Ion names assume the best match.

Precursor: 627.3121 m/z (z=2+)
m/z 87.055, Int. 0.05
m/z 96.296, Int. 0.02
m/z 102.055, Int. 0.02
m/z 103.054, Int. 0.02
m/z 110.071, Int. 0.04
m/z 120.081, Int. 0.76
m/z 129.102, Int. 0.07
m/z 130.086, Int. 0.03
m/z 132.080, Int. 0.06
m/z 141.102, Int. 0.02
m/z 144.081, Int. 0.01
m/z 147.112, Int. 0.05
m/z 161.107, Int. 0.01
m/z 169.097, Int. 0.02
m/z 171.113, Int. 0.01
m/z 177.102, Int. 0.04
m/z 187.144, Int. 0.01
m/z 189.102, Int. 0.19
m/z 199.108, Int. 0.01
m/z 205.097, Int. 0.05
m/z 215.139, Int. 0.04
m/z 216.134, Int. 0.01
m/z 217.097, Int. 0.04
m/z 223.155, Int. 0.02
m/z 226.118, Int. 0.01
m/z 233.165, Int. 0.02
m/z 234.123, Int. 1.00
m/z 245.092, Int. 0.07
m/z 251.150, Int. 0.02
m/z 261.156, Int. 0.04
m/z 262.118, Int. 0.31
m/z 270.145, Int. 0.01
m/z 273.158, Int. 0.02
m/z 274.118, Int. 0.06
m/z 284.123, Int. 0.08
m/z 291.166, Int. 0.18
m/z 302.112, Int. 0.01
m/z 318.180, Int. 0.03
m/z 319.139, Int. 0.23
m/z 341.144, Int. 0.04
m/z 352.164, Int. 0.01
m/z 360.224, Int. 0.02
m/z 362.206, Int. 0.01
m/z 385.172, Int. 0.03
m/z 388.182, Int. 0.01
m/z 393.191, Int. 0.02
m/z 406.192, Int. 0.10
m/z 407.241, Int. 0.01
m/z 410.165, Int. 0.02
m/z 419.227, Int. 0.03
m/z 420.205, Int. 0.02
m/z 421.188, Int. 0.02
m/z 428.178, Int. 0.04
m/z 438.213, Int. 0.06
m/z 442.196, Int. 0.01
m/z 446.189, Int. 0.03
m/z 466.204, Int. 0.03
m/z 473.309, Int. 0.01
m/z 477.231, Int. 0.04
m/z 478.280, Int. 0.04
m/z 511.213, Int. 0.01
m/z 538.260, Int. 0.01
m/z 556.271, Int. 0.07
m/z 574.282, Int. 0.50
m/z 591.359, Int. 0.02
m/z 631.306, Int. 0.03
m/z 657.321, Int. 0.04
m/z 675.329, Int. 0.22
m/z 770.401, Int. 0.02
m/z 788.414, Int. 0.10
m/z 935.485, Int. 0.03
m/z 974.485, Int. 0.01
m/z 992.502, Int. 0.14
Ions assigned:
87.06: a1
120.08: F immonium
129.10: y1-H2O
130.09: y1-NH3
141.10: int. PA-CO
147.11: y1
169.10: int. PA
171.11: int. TP-CO
177.10: int. FG-CO
187.14: int. IT-CO
199.11: int. TP
205.10: int. FG
215.14: int. IT
216.13: y2-H2O
234.12: a2
262.12: b2
270.15: int. TPA
273.16: y3-H2O
284.12: int. PAD
291.17: y3
318.18: int. GFI
319.14: b3
341.14: int. PADG
352.16: int. FGF
362.21: int. FIT
385.17: int. TPAD
388.18: y4-H2O
406.19: y4
419.23: int. GFIT
428.18: int. PADGS
438.21: a4
466.20: b4
477.23: y5
556.27: y6-H2O
574.28: y6
657.32: y7-H2O
675.33: y7
770.40: y8-H2O
788.41: y8
935.49: y9
974.49: y10-H2O
992.50: y10
Rank 1: [+57.0215]-GFGFITPADGSK (70%); or another sequence or form (30%)
Observed mass: 1252.610 Da

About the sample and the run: Sample from Escherichia coli. Digested with trypsin. Spectra from Q Exactive, fragmentation method HCD.